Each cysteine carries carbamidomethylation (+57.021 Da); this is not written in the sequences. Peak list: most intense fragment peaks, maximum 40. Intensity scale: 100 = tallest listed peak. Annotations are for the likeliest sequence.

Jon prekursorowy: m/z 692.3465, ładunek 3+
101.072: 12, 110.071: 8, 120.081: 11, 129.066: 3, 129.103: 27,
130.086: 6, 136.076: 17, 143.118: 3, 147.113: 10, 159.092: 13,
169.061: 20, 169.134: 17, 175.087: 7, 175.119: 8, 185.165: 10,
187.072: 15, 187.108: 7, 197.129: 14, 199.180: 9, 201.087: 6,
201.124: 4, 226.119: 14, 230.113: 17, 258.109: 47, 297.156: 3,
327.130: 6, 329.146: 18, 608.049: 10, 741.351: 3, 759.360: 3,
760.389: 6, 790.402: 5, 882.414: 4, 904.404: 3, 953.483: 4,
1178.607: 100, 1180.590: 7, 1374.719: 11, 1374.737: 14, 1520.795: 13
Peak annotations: y10 at 1178.61; b3 at 258.11; y1-H2O at 129.10; b2-H2O at 169.06; b4 at 329.15; VP-CO internal at 169.13; imm. Y at 136.08; a3 at 230.11; b2 at 187.07; VP internal at 197.13; PQ internal at 226.12; imm. Q at 101.07; y12 at 1374.72; y1 at 147.11; SV internal at 187.11; AE internal at 201.09; y1-NH3 at 130.09; VT internal at 201.12; PQA internal at 297.16; GA internal at 129.07
Best hit: (ac)-SGAAEGSVPVPQAVTEDYKK
Posterior probability: 90%
Chemical formula: C90H143N23O33
Theoretical neutral mass: 2074.0219 Da
Error: -2.0 ppm
Intensity explained: 71%
Cleavages seen: 6 of 19
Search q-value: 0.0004
Order not fixed by the main ion series: S1-G2, E5-V8, P9-V10, P11-K19

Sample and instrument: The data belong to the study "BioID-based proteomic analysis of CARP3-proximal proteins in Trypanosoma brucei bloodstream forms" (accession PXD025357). The biological source of the sample is Trypanosoma brucei. Sample details: material: cells; time: bloodstream form. Digestion enzyme: trypsin. Spectra were acquired on Q Exactive. Processing: isotope clusters collapsed and converted to charge 1; other peaks left as measured.